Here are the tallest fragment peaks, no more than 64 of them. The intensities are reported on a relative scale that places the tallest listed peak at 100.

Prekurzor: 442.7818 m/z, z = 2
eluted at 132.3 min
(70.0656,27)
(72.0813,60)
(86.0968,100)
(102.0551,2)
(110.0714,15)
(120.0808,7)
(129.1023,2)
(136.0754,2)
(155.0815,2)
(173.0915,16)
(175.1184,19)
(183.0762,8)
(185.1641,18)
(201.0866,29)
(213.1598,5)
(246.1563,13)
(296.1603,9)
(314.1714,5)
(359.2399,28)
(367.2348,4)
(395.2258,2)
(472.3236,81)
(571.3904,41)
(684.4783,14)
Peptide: EALVLLAR (prob. 0.99)
Modifications: none | Formula: C40H73N11O11 | Explained intensity: 88% | Neutral mass: 883.549 Da | Order not fixed by the main ion series: E1-A2
Peak identities: immonium L/I = 86.0968; y_4+ = 472.3236; immonium V = 72.0813; y_5+ = 571.3904; b_2+ = 201.0866; y_3+ = 359.2399; y_1+ = 175.1184; int(LV-CO) = 185.1641; a_2+ = 173.0915; y_6+ = 684.4783; y_2+ = 246.1563; b_3-H2O+ = 296.1603; b_2-H2O+ = 183.0762; int(LV) = 213.1598; b_3+ = 314.1714; b_4-H2O+ = 395.2258; a_1+ = 102.0551

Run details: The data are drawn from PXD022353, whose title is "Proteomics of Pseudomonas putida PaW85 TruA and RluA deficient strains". The sample originates from Pseudomonas putida KT2440. Proteolysis was carried out with trypsin. Note that the instrument was LTQ Orbitrap XL.